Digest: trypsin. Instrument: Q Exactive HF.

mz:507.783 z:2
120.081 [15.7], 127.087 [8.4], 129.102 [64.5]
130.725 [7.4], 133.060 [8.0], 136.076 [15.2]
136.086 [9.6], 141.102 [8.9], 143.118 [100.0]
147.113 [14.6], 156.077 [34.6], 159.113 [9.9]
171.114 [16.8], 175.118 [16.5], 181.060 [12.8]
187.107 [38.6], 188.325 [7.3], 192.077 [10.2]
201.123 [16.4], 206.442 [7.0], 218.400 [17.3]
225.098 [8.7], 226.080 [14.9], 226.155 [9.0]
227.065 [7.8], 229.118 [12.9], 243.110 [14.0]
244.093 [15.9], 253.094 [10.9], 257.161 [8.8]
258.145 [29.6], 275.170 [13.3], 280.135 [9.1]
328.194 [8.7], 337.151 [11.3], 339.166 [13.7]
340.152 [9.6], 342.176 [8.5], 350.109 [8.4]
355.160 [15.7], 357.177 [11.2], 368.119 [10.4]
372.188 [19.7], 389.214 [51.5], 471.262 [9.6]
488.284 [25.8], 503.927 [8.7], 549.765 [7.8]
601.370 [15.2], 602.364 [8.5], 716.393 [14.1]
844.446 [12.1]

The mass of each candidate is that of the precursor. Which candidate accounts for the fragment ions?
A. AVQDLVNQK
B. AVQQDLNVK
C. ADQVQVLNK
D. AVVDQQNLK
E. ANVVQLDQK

Option A.

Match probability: 0.99
Labelled peaks: 129.102 [y1-H2O]; 143.118 [a2]; 147.113 [y1]; 171.114 [b2]; 257.161 [y2-H2O]; 258.145 [y2-NH3]; 275.170 [y2]; 342.176 [internal VNQ]; 357.177 [internal QDL]; 372.188 [y3-NH3]; 389.214 [y3]; 471.262 [y4-NH3]; 488.284 [y4]; 601.370 [y5]; 716.393 [y6]; 844.446 [y7]